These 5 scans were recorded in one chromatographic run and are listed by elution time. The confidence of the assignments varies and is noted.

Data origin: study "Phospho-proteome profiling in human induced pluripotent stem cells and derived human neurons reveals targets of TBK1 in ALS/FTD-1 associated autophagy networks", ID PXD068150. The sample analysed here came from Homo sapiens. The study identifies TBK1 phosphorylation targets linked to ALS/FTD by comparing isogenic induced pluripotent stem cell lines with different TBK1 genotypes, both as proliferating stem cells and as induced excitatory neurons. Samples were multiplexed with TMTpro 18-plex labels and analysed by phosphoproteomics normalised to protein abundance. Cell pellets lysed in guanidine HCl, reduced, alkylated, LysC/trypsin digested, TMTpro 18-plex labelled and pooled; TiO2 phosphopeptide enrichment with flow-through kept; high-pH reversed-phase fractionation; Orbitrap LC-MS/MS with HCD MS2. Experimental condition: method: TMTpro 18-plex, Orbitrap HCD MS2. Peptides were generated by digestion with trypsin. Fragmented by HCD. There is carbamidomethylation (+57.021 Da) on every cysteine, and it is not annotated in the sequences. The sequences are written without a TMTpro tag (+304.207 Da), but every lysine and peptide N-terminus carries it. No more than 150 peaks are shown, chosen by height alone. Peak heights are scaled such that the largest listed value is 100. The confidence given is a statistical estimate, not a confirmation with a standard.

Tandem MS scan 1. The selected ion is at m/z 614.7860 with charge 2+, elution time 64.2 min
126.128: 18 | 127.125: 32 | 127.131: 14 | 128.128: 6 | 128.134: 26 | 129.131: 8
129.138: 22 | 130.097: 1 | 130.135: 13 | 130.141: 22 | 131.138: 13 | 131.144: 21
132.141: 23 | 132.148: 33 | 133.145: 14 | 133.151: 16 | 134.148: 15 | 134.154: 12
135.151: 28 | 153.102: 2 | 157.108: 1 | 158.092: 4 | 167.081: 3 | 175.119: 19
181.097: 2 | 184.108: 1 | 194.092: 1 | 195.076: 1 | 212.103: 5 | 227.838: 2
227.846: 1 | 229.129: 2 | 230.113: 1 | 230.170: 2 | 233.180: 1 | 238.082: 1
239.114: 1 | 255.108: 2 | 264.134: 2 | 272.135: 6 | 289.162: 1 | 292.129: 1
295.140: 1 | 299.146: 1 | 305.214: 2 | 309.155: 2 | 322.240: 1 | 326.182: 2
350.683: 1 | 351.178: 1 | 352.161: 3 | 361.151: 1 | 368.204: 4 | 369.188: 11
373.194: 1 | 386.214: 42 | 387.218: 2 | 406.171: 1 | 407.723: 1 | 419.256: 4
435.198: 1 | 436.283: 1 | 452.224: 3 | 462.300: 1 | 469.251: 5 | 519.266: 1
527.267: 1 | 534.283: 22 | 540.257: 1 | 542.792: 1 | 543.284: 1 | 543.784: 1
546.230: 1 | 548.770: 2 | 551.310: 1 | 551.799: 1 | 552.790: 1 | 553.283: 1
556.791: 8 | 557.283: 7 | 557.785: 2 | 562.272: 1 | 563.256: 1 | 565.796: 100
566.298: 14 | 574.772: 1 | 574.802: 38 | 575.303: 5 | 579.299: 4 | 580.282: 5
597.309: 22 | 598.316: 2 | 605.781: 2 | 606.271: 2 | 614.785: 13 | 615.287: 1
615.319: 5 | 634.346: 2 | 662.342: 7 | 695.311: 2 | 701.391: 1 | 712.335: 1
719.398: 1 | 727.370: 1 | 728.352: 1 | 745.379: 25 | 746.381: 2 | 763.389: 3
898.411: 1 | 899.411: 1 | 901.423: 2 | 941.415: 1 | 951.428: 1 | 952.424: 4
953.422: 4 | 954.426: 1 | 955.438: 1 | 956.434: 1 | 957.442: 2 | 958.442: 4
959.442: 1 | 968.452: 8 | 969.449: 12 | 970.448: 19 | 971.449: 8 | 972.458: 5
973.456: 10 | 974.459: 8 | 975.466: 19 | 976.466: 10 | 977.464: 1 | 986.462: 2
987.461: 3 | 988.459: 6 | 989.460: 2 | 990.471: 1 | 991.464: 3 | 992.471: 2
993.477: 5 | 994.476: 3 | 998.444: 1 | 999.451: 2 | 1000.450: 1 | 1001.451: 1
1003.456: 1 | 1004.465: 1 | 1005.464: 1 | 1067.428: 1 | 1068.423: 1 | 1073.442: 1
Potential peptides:
* NDQT[Phospho]PNR - 90%
From protein: Zinc finger protein basonuclin-2 (BNC2, Q6ZN30)
Protein positions: 378-384
Precursor neutral mass: 1227.557 Da
Peaks accounted for: tag reporter 126.128, tag reporter 127.125, tag reporter 127.131, tag reporter 128.128, tag reporter 128.134, tag reporter 129.131, tag reporter 129.138, tag reporter 130.135, tag reporter 130.141, tag reporter 131.138, tag reporter 131.144, tag reporter 132.141, tag reporter 132.148, tag reporter 133.145, tag reporter 133.151, tag reporter 134.148, tag reporter 134.154, tag reporter 135.151, y_1-H2O 157.108, y_1-NH3 158.092, y_1 175.119, internal PN-CO 184.108, internal PN 212.103, y_2-NH3 272.135, y_2 289.162, whole tag 305.214, y_3-H2O 368.204, y_3-NH3 369.188, y_3 386.214, y_3+i 387.218, b_1 419.256, y_4-H3PO4 469.251, b_2 534.283, prec-H3PO4(2+) 565.796, prec-H3PO4(2+)+i 566.298, y_5-H3PO4 597.309, y_5-H3PO4+i 598.316, prec-H2O(2+) 605.781, prec-NH3(2+) 606.271, prec(2+) 614.785, prec(2+)+i 615.287, a_3 634.346, b_3 662.342, y_6-H3PO4 712.335, b_4-H3PO4 745.379, b_4-H3PO4+i 746.381

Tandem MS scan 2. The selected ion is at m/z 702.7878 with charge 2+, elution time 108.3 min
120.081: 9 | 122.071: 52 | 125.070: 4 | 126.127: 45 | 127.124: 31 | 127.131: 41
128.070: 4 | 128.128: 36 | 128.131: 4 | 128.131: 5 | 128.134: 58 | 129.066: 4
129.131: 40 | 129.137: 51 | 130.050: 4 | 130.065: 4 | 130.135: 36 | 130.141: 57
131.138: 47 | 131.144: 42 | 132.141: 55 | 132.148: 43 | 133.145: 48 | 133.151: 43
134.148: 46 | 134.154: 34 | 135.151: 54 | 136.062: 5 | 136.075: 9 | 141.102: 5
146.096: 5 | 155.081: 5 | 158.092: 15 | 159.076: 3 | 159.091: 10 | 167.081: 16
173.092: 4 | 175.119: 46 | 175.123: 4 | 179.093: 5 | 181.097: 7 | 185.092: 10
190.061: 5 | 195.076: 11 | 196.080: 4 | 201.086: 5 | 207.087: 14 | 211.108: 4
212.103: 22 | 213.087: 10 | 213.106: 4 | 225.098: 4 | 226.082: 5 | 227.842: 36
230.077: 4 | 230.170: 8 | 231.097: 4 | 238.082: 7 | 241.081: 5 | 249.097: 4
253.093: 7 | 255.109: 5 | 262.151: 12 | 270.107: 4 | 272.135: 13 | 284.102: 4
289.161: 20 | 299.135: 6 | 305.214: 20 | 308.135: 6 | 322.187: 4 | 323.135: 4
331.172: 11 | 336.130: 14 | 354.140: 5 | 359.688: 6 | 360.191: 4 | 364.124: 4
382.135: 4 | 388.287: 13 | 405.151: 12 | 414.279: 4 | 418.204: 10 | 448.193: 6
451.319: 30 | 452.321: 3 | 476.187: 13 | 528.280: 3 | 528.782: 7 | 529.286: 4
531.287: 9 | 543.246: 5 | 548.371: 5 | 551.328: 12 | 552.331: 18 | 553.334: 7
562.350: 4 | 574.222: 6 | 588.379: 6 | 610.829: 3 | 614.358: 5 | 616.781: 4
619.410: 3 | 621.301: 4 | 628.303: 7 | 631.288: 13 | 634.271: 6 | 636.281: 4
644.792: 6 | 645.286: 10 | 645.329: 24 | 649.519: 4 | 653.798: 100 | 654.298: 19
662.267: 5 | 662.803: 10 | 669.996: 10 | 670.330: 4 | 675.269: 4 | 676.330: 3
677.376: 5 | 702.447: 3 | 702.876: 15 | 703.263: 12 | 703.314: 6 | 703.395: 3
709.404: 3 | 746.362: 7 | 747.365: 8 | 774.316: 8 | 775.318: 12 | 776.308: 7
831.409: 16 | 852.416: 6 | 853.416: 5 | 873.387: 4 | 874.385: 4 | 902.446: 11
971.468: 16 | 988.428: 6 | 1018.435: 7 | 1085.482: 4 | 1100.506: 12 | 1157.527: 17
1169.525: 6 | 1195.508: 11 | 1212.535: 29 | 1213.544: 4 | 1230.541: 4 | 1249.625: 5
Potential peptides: no peptide assigned
Precursor neutral mass: 1403.561 Da

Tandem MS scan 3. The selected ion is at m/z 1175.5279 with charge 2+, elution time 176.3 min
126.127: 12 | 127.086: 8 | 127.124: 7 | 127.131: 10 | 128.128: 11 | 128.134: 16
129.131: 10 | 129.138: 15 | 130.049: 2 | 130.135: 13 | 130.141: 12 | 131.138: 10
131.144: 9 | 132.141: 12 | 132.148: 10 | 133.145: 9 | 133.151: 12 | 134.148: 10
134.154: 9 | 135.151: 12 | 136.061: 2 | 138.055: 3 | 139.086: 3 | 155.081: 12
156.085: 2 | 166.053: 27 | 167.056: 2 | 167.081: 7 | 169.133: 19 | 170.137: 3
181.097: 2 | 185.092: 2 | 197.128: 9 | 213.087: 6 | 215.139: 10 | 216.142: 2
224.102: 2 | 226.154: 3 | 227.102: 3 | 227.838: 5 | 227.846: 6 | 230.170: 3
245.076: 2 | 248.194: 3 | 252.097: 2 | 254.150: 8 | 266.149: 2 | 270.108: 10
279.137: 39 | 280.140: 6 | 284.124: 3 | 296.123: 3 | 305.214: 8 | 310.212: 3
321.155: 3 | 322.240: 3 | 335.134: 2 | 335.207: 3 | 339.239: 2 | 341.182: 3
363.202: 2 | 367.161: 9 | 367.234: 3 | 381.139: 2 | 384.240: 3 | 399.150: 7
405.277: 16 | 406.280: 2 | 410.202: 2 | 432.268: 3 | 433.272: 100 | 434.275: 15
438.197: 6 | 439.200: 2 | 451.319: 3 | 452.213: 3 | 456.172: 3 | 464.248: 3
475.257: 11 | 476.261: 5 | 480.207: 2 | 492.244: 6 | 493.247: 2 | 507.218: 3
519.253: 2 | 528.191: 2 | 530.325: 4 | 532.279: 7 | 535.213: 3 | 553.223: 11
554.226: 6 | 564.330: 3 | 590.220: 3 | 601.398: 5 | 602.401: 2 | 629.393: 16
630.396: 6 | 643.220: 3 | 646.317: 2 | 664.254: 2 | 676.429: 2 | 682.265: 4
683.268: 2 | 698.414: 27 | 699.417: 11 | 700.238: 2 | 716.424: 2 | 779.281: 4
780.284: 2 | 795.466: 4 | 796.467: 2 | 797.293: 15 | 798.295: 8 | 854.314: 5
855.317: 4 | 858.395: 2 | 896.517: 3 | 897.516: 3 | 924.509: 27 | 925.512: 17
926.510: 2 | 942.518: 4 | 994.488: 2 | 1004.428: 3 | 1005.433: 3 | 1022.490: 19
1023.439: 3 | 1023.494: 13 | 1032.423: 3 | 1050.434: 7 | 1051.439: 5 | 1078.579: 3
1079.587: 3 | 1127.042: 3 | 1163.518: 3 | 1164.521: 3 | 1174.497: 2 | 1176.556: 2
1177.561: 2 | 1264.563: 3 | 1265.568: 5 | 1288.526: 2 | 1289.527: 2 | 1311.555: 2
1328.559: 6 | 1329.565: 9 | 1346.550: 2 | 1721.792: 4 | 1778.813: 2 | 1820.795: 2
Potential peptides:
* QPVS[Phospho]PEPGPDADEDGPVLM[Oxidation] - 98%
From protein: Thiosulfate sulfurtransferase/rhodanese-like domain-containing protein 2 (TSTD2, Q5T7W7)
Protein positions: 498-516
Precursor neutral mass: 2349.041 Da
Peaks accounted for: tag reporter 126.127, internal PG-CO 127.086, tag reporter 127.124, tag reporter 127.131, tag reporter 128.128, tag reporter 128.134, tag reporter 129.131, tag reporter 129.138, tag reporter 130.135, tag reporter 130.141, tag reporter 131.138, tag reporter 131.144, tag reporter 132.141, tag reporter 132.148, tag reporter 133.145, tag reporter 133.151, tag reporter 134.148, tag reporter 134.154, tag reporter 135.151, internal PG 155.081, internal PG+i 156.085, y_1 166.053, y_1+i 167.056, internal PV-CO 169.133, internal PV-CO+i 170.137, internal PD-CO 185.092, internal PV 197.128, internal PD 213.087, y_2-CH4SO 215.139, y_2-CH4SO+i 216.142, internal PE 227.102, internal DE 245.076, internal GPV 254.150, internal GPD 270.108, y_2 279.137, y_2+i 280.140, internal EPG 284.124, whole tag 305.214, internal PVL 310.212, internal PGPD 367.161, internal GPVL 367.234, internal PDAD 399.150, a_1 405.277, a_1+i 406.280, b_1 433.272, b_1+i 434.275, internal PGPDA 438.197, internal PGPDA+i 439.200, y_4 475.257, y_4+i 476.261, internal PDADE 528.191, b_2 530.325, y_5 532.279, internal PGPDAD 553.223, internal PGPDAD+i 554.226, internal PVS[Phospho]PE 590.220, a_3 601.398, a_3+i 602.401, b_3 629.393, b_3+i 630.396, internal PDADED 643.220, b_4-H3PO4 698.414, b_4-H3PO4+i 699.417, b_5-H3PO4 795.466, b_5-H3PO4+i 796.467, b_6-H3PO4 924.509, b_6-H3PO4+i 925.512, b_6-H3PO4+2i 926.510, a_6 994.488, b_6 1022.490, b_6+i 1023.494, b_8-H3PO4 1078.579, b_8-H3PO4+i 1079.587, y_13-CH4SO 1264.563, y_13 1328.559, y_13+i 1329.565

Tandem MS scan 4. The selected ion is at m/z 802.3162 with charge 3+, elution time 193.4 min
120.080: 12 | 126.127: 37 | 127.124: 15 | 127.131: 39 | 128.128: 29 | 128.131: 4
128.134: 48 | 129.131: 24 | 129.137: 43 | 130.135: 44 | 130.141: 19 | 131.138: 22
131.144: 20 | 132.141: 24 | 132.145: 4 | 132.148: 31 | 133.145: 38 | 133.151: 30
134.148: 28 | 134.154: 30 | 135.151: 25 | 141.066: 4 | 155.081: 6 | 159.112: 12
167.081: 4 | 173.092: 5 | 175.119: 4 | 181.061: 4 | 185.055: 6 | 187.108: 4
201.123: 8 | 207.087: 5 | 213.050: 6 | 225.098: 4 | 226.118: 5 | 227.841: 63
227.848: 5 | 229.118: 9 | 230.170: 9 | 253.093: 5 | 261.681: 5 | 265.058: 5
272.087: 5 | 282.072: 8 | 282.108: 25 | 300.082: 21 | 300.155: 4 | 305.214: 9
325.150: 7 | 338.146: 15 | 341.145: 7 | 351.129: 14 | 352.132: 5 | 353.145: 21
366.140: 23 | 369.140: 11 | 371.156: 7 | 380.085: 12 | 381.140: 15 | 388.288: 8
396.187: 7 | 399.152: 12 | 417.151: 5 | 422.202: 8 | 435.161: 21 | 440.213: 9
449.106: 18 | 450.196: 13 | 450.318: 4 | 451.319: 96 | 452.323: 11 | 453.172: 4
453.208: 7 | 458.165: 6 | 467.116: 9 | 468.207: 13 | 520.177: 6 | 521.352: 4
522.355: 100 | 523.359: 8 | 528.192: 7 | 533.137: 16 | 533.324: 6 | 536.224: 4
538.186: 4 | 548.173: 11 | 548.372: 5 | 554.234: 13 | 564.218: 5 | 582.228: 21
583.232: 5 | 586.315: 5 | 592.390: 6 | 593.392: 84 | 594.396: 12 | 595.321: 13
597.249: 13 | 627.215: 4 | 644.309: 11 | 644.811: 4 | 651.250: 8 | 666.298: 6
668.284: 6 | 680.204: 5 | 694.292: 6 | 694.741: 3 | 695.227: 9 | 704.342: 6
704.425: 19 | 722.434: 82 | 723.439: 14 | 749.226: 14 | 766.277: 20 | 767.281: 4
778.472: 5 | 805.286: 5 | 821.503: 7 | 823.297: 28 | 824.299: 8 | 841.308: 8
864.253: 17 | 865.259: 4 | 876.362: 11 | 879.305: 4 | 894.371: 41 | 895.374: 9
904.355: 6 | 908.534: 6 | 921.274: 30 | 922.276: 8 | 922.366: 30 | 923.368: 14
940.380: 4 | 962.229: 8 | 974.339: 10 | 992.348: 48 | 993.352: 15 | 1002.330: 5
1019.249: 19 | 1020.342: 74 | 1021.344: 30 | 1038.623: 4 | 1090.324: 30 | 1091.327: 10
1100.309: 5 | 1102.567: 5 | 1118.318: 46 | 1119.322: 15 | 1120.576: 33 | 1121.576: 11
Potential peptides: no peptide assigned
Precursor neutral mass: 2403.927 Da

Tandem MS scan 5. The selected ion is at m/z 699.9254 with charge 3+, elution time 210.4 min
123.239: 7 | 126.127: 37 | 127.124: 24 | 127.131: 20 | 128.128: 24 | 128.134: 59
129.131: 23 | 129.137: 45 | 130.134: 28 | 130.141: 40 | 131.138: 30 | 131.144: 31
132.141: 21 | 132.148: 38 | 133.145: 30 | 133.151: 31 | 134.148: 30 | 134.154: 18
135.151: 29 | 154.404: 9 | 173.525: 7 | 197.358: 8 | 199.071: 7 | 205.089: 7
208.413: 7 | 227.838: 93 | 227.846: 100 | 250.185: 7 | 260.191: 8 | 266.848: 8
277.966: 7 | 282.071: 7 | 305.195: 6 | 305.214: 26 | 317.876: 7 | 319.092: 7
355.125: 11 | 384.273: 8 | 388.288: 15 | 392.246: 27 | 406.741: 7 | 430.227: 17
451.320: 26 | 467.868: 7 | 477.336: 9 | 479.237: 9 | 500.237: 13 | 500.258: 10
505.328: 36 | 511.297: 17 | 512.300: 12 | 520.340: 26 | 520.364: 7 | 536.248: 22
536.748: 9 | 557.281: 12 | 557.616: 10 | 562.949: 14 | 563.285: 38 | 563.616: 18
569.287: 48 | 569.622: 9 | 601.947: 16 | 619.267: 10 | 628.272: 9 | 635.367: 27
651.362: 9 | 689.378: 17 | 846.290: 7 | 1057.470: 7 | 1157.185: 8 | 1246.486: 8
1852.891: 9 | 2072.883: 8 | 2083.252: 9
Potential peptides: unknown
Precursor neutral mass: 2096.754 Da